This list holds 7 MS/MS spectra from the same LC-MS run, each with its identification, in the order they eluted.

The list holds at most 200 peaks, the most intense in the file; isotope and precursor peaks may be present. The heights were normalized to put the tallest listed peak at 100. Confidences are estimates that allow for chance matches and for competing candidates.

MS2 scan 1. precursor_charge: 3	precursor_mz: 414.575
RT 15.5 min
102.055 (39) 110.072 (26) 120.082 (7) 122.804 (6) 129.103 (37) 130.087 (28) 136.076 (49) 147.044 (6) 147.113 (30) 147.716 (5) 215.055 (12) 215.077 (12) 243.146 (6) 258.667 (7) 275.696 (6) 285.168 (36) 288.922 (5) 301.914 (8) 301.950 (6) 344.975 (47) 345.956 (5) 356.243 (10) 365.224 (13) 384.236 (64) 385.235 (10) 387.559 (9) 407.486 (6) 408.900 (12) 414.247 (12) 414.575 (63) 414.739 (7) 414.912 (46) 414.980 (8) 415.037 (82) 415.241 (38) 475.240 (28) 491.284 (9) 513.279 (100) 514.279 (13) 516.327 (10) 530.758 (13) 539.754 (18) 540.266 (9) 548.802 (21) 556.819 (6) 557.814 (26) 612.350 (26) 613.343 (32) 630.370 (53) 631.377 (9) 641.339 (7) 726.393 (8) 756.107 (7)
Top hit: RQVEVNVRNK
Confidence in the match: high
Mods: none
Monoisotopic mass: 1240.7000 Da
Peaks accounted for: 102.055 (imm E), 129.103 (y1-H2O), 130.087 (y1-NH3), 147.113 (y1), 243.146 (y2-H2O), 258.667 (y4²⁺), 285.168 (b2), 356.243 (a3), 365.224 (y6²⁺), 384.236 (b3), 408.900 (p-NH3³⁺), 414.575 (p³⁺), 414.912 (p³⁺ isotope), 491.284 (b8²⁺), 513.279 (b4), 514.279 (b4 isotope), 516.327 (y4), 612.350 (b5), 613.343 (y5-NH3), 630.370 (y5), 631.377 (y5 isotope), 726.393 (b6)

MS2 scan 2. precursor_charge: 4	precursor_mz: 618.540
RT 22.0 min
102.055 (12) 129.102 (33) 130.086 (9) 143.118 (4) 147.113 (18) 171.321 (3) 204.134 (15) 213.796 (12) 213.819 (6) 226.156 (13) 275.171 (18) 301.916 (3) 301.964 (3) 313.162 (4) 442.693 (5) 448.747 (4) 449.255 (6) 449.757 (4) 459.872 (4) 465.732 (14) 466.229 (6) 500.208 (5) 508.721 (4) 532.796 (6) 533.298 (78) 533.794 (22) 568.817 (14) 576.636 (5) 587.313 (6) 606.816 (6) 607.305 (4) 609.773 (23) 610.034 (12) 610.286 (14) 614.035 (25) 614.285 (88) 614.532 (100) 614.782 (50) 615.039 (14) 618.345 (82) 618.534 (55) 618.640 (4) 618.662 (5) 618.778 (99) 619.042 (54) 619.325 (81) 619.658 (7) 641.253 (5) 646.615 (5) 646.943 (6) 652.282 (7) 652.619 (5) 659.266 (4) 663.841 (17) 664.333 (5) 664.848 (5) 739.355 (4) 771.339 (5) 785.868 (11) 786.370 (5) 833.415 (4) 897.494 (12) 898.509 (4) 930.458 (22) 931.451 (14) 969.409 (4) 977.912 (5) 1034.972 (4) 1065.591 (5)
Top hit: QERKDEDDENGPKPNSDLEAGK
Confidence in the match: fairly high
Mods: none
Monoisotopic mass: 2470.1208 Da
Peaks accounted for: 102.055 (imm E), 129.102 (y1-H2O), 130.086 (y1-NH3), 147.113 (y1), 204.134 (y2), 226.156 (internal-PK), 275.171 (y3), 442.693 (b7-NH3²⁺), 465.732 (y9²⁺), 466.229 (y9²⁺ isotope), 500.208 (b8-NH3²⁺), 508.721 (b8²⁺), 606.816 (y12²⁺), 614.035 (p-H2O⁴⁺), 614.285 (p-NH3⁴⁺), 614.532 (p-NH3⁴⁺ isotope), 614.782 (p-NH3⁴⁺ 2nd isotope), 618.534 (p⁴⁺), 652.282 (b17³⁺), 652.619 (b17³⁺ isotope), 663.841 (y13²⁺), 771.339 (b13²⁺), 785.868 (y15²⁺), 786.370 (y15²⁺ isotope), 833.415 (y8), 930.458 (y9), 969.409 (b17-NH3²⁺), 977.912 (b17²⁺)

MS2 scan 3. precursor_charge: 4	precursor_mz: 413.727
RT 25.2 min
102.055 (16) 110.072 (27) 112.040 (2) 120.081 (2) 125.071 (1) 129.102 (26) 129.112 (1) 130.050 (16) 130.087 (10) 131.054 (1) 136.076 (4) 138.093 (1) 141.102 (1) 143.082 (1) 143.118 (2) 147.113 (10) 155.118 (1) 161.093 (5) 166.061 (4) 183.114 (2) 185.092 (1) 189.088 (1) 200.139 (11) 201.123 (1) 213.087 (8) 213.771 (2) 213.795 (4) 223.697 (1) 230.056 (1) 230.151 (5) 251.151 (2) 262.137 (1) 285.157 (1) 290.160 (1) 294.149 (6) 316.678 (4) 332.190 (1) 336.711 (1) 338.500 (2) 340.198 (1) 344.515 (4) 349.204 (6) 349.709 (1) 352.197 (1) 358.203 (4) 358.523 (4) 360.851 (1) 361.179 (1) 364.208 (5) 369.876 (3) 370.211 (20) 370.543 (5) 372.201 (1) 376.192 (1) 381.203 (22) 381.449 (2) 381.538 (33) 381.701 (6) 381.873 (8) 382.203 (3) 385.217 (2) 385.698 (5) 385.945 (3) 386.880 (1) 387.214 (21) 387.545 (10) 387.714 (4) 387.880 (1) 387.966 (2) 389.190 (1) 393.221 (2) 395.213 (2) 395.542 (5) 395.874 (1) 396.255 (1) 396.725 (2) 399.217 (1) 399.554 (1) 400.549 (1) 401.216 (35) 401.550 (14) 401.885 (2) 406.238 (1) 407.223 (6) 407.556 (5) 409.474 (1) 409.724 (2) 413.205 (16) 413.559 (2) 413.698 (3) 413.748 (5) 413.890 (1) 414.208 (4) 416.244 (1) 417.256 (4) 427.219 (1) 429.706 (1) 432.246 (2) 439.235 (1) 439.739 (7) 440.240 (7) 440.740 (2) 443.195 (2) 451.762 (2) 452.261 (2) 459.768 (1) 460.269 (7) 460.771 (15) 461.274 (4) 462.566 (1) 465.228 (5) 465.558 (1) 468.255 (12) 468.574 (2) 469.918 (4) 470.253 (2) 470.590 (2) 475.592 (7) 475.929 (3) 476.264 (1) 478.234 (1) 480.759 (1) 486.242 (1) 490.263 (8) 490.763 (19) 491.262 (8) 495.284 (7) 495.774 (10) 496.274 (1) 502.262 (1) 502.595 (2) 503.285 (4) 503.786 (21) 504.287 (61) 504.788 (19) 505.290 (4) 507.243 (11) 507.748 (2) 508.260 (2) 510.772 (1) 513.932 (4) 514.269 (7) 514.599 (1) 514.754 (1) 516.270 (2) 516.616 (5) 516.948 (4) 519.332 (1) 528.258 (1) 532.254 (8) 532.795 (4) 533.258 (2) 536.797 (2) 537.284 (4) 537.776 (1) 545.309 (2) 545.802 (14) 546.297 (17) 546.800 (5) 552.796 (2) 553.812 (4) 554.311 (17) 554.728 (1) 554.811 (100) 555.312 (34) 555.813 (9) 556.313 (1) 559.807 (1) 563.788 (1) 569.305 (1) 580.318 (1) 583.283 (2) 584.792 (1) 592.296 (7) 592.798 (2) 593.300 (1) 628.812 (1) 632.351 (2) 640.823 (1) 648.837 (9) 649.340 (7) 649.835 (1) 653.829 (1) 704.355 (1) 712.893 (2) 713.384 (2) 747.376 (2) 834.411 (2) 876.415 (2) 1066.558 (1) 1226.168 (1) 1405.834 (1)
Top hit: NIKLGIHEDSQNRK
Confidence in the match: fairly high
Mods: none
Monoisotopic mass: 1650.8802 Da
Peaks accounted for: 102.055 (imm E), 110.072 (imm H), 129.102 (y1-H2O), 129.112 (imm R), 130.087 (y1-NH3), 147.113 (y1), 200.139 (a2), 316.678 (y5²⁺), 338.500 (y8³⁺), 376.192 (y9³⁺), 385.217 (y13⁴⁺), 409.474 (p-NH3⁴⁺), 417.256 (y3), 429.706 (y7-H2O²⁺), 475.592 (y12³⁺), 475.929 (y12³⁺ isotope), 476.264 (y12³⁺ 2nd isotope), 502.262 (b9-NH3²⁺), 502.595 (b13³⁺), 507.243 (y8²⁺), 507.748 (y8²⁺ isotope), 510.772 (b9²⁺), 545.309 (y4), 563.788 (y9²⁺), 583.283 (y10-H2O²⁺), 592.296 (y10²⁺), 592.798 (y10²⁺ isotope), 593.300 (y10²⁺ 2nd isotope), 632.351 (y5), 648.837 (y11²⁺), 649.340 (y11²⁺ isotope), 712.893 (y12²⁺), 747.376 (y6), 876.415 (y7)

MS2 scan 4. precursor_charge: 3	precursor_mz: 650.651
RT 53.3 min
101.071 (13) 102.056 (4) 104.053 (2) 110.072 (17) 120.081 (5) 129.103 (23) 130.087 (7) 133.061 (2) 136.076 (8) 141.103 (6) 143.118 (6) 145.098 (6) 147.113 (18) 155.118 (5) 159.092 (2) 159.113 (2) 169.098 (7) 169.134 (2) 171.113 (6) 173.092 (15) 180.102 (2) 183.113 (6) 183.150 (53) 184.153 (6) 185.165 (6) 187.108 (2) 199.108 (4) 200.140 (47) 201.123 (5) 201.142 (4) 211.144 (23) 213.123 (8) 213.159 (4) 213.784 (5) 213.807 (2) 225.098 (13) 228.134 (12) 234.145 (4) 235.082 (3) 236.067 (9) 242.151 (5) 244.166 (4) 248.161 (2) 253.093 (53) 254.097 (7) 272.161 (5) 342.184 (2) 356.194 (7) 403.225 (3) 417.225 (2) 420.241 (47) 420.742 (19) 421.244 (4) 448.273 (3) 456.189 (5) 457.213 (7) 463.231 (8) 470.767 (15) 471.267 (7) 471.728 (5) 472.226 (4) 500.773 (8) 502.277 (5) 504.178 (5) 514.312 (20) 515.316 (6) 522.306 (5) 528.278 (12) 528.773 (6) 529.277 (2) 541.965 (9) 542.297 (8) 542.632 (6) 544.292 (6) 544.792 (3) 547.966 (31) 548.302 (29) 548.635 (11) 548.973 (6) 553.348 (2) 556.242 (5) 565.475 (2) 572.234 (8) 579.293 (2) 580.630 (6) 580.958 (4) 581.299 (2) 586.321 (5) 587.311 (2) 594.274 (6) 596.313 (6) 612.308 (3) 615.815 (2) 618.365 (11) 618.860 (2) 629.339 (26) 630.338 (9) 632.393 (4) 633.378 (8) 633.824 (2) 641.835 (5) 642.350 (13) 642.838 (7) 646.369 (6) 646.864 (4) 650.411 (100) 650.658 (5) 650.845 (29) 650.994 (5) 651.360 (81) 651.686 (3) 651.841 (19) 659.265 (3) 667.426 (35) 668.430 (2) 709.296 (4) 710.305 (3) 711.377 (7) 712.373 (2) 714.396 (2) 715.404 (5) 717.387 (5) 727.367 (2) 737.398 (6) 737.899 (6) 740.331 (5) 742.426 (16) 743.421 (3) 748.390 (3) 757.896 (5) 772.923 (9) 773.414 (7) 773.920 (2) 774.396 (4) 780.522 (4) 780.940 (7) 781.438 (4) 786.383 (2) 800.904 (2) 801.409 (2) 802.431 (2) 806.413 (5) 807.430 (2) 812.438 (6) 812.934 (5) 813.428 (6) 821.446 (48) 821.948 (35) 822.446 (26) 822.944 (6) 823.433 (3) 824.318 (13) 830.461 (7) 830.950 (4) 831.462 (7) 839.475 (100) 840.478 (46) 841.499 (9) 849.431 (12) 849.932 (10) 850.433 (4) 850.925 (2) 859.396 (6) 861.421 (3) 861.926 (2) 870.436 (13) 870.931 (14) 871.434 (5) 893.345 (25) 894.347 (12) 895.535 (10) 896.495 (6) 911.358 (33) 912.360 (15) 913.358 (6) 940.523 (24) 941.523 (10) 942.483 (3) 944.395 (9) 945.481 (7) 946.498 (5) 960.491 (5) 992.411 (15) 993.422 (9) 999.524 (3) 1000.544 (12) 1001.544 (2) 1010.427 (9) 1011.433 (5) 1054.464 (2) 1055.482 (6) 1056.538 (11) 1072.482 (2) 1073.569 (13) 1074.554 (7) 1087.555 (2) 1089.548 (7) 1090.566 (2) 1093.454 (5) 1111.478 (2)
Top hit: DHPLMDDSVTPIDNRPK
Confidence in the match: high
Mods: none
Monoisotopic mass: 1948.9313 Da
Peaks accounted for: 104.053 (imm M), 110.072 (imm H), 129.103 (y1-H2O), 130.087 (y1-NH3), 147.113 (y1), 225.098 (a2), 235.082 (b2-H2O), 244.166 (y2), 253.093 (b2), 254.097 (b2 isotope), 342.184 (internal-PLM), 420.241 (y7²⁺), 420.742 (y7²⁺ isotope), 421.244 (y7²⁺ 2nd isotope), 457.213 (internal-PLMD), 463.231 (b4), 470.767 (y8²⁺), 471.267 (y8²⁺ isotope), 514.312 (y4), 515.316 (y4 isotope), 556.242 (b10²⁺), 594.274 (b5), 596.313 (internal-PIDNR), 612.308 (y5-NH3), 629.339 (y5), 630.338 (y5 isotope), 709.296 (b6), 710.305 (b6 isotope), 742.426 (y6), 800.904 (y14²⁺), 801.409 (y14²⁺ isotope), 824.318 (b7), 839.475 (y7), 840.478 (y7 isotope), 849.431 (y15²⁺), 849.932 (y15²⁺ isotope), 850.433 (y15²⁺ 2nd isotope), 893.345 (b8-H2O), 894.347 (b8-H2O isotope), 911.358 (b8), 912.360 (b8 isotope), 913.358 (b8 2nd isotope), 940.523 (y8), 941.523 (y8 isotope), 992.411 (b9-H2O), 993.422 (b9-H2O isotope), 1010.427 (b9), 1011.433 (b9 isotope), 1093.454 (b10-H2O), 1111.478 (b10)

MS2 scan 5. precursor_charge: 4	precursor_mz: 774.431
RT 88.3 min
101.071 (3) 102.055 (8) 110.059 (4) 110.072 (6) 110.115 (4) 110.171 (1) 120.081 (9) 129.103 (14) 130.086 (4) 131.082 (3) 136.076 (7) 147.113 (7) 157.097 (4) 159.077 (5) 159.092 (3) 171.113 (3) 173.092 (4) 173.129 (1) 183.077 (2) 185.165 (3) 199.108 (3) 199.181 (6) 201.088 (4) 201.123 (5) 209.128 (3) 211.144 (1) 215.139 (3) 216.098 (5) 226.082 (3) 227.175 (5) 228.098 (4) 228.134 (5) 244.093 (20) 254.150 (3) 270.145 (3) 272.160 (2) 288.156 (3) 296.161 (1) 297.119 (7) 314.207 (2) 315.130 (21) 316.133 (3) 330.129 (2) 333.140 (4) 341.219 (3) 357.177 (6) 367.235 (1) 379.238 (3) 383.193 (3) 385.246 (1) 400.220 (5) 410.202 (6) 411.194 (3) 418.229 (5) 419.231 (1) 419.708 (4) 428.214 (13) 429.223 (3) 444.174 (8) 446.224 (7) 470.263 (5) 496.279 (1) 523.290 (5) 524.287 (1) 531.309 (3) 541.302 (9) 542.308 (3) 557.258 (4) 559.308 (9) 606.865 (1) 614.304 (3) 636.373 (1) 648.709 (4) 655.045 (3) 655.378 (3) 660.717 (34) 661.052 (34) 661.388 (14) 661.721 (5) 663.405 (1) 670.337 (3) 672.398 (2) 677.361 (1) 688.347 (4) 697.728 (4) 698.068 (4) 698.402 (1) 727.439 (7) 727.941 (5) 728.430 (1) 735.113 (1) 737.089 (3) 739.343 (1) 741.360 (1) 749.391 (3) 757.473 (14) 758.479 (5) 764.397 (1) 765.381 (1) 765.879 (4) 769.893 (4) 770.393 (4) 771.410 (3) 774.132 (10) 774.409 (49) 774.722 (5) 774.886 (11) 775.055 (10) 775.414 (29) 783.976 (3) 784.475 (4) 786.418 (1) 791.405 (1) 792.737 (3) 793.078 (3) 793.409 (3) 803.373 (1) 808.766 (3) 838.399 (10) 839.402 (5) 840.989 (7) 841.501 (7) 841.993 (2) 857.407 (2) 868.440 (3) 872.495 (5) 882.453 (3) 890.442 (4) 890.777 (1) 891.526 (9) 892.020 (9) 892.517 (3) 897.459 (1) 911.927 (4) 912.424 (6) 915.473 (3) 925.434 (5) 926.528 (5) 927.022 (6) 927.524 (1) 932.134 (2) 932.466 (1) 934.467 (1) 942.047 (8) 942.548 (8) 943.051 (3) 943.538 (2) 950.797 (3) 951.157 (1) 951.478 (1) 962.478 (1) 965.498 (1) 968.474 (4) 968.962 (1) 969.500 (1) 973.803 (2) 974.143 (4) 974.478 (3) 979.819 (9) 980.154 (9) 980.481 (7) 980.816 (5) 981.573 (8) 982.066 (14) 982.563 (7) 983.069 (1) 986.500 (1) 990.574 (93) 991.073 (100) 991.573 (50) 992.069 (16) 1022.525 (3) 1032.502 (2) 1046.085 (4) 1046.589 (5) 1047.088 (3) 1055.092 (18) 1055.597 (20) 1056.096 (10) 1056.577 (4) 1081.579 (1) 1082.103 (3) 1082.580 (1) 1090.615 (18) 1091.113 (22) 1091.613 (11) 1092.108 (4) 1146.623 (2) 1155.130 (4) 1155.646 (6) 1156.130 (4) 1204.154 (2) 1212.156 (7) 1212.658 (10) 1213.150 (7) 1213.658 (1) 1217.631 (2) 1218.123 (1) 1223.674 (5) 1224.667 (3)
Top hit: ASSSILINEAEPTTNIQIRLADGGRLVQK
Confidence in the match: high
Mods: none
Monoisotopic mass: 3093.6782 Da
Peaks accounted for: 101.071 (imm Q), 102.055 (imm E), 129.103 (y1-H2O), 130.086 (y1-NH3), 131.082 (a2), 147.113 (y1), 159.077 (b2), 171.113 (internal-PT-CO), 173.092 (internal-EA-CO), 173.129 (internal-SI-CO), 183.077 (internal-EA-H2O), 199.108 (internal-PT), 199.181 (internal-IL-CO), 201.088 (internal-EA), 201.123 (internal-SI), 216.098 (internal-TN), 226.082 (internal-NE-H2O), 227.175 (internal-IL), 228.098 (b3-H2O), 228.134 (internal-IN), 244.093 (internal-NE), 270.145 (internal-SSI-H2O), 288.156 (internal-SSI), 314.207 (internal-SIL), 315.130 (b4-H2O), 316.133 (b4-H2O isotope), 330.129 (internal-EAE), 333.140 (b4), 341.219 (internal-LIN), 357.177 (internal-INE), 379.238 (y7²⁺), 418.229 (a5), 419.231 (a5 isotope), 428.214 (b5-H2O), 444.174 (internal-NEAE), 446.224 (b5), 470.263 (internal-LINE), 541.302 (b6-H2O), 542.308 (b6-H2O isotope), 559.308 (b6), 606.865 (y11²⁺), 660.717 (y18³⁺), 661.052 (y18³⁺ isotope), 661.388 (y18³⁺ 2nd isotope), 661.721 (y18³⁺ 3rd isotope), 663.405 (y12²⁺), 672.398 (b7), 727.439 (y13²⁺), 727.941 (y13²⁺ isotope), 757.473 (y7), 758.479 (y7 isotope), 783.976 (y14²⁺), 784.475 (y14²⁺ isotope), 840.989 (y15²⁺), 872.495 (y8), 891.526 (y16²⁺), 892.020 (y16²⁺ isotope), 892.517 (y16²⁺ 2nd isotope), 897.459 (b9-H2O), 915.473 (b9), 942.047 (y17²⁺), 942.548 (y17²⁺ isotope), 943.051 (y17²⁺ 2nd isotope), 943.538 (y9), 969.500 (b10-NH3), 981.573 (y18-H2O²⁺), 982.066 (y18-NH3²⁺), 982.563 (y18-NH3²⁺ isotope), 983.069 (y18-NH3²⁺ 2nd isotope), 990.574 (y18²⁺), 991.073 (y18²⁺ isotope), 991.573 (y18²⁺ 2nd isotope), 992.069 (y18²⁺ 3rd isotope), 1046.085 (y19-H2O²⁺), 1046.589 (y19-H2O²⁺ isotope), 1047.088 (y19-H2O²⁺ 2nd isotope), 1055.092 (y19²⁺), 1055.597 (y19²⁺ isotope), 1056.096 (y19²⁺ 2nd isotope), 1082.103 (y20-NH3²⁺), 1090.615 (y20²⁺), 1091.113 (y20²⁺ isotope), 1091.613 (y20²⁺ 2nd isotope), 1092.108 (y20²⁺ 3rd isotope), 1146.623 (y21-NH3²⁺), 1155.130 (y21²⁺), 1212.156 (y22²⁺), 1212.658 (y22²⁺ isotope), 1213.150 (y22²⁺ 2nd isotope), 1213.658 (y22²⁺ 3rd isotope), 1217.631 (b24-H2O²⁺), 1218.123 (b24-H2O²⁺ isotope)

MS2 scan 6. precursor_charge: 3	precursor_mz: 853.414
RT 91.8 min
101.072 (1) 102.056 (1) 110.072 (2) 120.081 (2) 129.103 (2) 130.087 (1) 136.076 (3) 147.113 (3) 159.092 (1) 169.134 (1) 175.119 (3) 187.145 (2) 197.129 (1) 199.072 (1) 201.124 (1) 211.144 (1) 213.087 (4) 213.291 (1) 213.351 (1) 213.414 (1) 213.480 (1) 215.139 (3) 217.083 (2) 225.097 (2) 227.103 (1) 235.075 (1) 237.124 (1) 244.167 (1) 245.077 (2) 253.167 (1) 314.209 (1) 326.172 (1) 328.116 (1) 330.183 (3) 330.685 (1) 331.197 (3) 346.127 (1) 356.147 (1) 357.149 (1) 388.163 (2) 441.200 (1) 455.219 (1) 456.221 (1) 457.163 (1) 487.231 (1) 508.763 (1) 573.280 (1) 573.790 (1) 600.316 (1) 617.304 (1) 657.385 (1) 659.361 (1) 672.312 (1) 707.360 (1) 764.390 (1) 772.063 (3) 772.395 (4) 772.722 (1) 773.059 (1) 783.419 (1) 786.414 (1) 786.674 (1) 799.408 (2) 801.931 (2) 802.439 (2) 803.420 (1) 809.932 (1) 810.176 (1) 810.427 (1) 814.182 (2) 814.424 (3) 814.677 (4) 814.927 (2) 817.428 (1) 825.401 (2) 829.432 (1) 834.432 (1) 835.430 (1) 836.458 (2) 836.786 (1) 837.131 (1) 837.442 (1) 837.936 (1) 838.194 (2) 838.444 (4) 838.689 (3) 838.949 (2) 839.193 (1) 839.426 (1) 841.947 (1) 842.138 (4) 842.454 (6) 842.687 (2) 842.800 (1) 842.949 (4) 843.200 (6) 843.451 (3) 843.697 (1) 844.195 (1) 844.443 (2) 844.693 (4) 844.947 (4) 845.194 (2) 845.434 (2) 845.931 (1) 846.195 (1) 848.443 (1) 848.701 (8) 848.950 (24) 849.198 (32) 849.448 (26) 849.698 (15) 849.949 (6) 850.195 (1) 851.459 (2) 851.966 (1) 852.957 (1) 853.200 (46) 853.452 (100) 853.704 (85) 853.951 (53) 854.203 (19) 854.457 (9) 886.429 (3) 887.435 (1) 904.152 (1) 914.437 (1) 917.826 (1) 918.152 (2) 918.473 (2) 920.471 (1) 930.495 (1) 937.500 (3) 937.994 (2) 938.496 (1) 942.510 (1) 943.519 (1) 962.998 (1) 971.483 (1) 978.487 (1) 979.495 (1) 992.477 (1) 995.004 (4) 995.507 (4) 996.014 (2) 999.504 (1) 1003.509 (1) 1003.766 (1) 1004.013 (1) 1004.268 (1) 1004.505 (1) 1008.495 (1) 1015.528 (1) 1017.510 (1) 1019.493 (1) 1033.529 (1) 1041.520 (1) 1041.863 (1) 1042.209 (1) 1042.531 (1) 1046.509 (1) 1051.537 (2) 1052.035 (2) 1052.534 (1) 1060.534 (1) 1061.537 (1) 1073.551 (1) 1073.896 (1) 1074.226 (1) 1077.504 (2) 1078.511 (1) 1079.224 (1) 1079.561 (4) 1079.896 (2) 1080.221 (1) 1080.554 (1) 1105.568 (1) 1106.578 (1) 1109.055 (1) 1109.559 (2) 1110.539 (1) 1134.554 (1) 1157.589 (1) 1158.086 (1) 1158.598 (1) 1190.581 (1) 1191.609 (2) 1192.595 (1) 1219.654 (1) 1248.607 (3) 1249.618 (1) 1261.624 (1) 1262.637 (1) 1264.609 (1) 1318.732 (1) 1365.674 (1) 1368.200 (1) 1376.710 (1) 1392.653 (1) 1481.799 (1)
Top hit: DEPDIDGDVSSDCPTVRVPLTSLK
Confidence in the match: fairly high
Mods: none
Monoisotopic mass: 2557.2218 Da
Peaks accounted for: 102.056 (imm E), 129.103 (y1-H2O), 130.087 (y1-NH3), 147.113 (y1), 217.083 (a2), 245.077 (b2), 657.385 (y12²⁺), 772.063 (y22³⁺), 772.395 (y22³⁺ isotope), 801.931 (y15²⁺), 802.439 (y15²⁺ isotope), 842.454 (y16-H2O²⁺), 842.949 (y16-H2O²⁺ isotope), 843.451 (y16-H2O²⁺ 2nd isotope), 851.459 (y16²⁺), 851.966 (y16²⁺ isotope), 995.004 (y19²⁺), 995.507 (y19²⁺ isotope), 996.014 (y19²⁺ 2nd isotope), 1042.531 (y20-H2O²⁺), 1051.537 (y20²⁺), 1052.035 (y20²⁺ isotope), 1052.534 (y20²⁺ 2nd isotope), 1109.055 (y21²⁺), 1157.589 (y22²⁺), 1158.086 (y22²⁺ isotope)

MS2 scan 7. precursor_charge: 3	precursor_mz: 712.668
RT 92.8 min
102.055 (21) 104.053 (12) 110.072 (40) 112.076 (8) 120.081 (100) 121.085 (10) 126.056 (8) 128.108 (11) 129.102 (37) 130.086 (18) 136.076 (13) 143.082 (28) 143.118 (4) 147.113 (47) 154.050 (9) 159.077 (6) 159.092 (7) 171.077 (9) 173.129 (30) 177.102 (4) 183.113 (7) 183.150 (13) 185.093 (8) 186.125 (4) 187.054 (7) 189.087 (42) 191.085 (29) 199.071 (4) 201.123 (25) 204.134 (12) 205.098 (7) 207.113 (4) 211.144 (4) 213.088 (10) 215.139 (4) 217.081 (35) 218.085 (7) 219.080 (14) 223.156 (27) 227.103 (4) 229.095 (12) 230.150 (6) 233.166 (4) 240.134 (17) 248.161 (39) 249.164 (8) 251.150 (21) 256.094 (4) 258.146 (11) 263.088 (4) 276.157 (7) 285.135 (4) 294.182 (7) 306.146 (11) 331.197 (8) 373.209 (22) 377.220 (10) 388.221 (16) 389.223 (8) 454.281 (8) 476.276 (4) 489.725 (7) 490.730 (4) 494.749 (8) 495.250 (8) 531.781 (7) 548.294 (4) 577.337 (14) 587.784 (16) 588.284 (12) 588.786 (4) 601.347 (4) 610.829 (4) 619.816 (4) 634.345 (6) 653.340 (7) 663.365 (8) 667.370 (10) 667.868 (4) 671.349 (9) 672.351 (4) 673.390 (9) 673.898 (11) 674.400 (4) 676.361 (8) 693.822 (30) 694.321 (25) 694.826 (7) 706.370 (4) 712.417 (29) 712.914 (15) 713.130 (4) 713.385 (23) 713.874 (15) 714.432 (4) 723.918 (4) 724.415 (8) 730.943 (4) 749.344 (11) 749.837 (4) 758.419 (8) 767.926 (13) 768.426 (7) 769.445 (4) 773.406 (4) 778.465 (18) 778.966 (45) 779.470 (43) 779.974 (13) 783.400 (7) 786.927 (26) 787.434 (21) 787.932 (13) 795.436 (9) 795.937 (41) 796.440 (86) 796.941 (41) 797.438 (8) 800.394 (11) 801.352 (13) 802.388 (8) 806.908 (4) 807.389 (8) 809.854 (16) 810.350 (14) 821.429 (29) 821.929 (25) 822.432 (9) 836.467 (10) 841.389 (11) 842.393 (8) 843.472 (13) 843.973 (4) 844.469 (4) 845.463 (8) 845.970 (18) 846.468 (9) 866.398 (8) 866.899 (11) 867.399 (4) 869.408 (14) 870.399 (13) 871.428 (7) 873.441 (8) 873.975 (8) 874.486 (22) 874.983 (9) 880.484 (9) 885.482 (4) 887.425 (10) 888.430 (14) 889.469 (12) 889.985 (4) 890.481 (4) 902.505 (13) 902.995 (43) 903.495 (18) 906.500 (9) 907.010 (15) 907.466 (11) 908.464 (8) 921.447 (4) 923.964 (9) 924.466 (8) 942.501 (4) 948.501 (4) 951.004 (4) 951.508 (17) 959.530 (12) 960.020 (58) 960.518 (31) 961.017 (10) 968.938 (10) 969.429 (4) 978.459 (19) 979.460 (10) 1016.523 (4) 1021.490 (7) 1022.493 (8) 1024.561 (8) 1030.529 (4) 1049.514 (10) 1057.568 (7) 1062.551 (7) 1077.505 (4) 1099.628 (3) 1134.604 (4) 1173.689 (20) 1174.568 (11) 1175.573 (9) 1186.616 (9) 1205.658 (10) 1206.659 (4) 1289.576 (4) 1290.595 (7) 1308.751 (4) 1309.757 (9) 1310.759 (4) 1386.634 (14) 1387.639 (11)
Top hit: VTGFLCEPDPVHFSEAMEK
Confidence in the match: fairly high
Mods: none
Monoisotopic mass: 2134.9704 Da
Peaks accounted for: 102.055 (imm E), 104.053 (imm M), 110.072 (imm H), 120.081 (imm F), 121.085 (imm F isotope), 129.102 (y1-H2O), 130.086 (y1-NH3), 147.113 (y1), 173.129 (a2), 183.113 (b2-H2O), 201.123 (b2), 230.150 (a3), 240.134 (b3-H2O), 258.146 (b3), 276.157 (y2), 306.146 (internal-TGF), 489.725 (y8²⁺), 587.784 (y10²⁺), 588.284 (y10²⁺ isotope), 588.786 (y10²⁺ 2nd isotope), 693.822 (y12²⁺), 694.321 (y12²⁺ isotope), 694.826 (y12²⁺ 2nd isotope), 749.344 (y13-H2O²⁺), 801.352 (y14-NH3²⁺), 809.854 (y14²⁺), 810.350 (y14²⁺ isotope), 841.389 (y7), 842.393 (y7 isotope), 866.398 (y15²⁺), 866.899 (y15²⁺ isotope), 867.399 (y15²⁺ 2nd isotope), 1077.505 (y9), 1174.568 (y10), 1175.573 (y10 isotope), 1289.576 (y11), 1386.634 (y12), 1387.639 (y12 isotope)

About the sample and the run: The sample originates from Mus musculus. Sample conditions: strain: C57BL/10J; extract: SDS lysate, MED FASP LysC and trypsin digest. Proteolysis: trypsin. How were the spectra acquired? On Q Exactive HF, using HCD.